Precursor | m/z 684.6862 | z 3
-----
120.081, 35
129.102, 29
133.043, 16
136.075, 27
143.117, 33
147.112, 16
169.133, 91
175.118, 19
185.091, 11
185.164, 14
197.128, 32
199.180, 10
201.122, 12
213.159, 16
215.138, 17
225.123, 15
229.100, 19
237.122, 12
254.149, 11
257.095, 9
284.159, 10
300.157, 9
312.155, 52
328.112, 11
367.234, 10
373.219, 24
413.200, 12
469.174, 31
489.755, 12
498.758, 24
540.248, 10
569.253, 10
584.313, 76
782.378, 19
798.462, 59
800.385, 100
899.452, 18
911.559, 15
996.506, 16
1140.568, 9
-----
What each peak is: 175.12 y1 | 798.46 y6 | 911.56 y7 | 300.16 b3 | 225.12 b2-H2O | 215.14 a2 | 133.04 immonium C(cam)
Peptide: ELGIC[Carbamidomethyl]PDDAAVIPIK[Carbamidomethyl]NNR (0.35)

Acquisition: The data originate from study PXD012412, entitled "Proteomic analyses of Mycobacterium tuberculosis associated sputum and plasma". The study's record names Mycobacterium tuberculosis and Homo sapiens. Recorded for this sample: extract: FASP tryptic digest. Protease for the digest: trypsin. Acquisition: HCD on Q Exactive.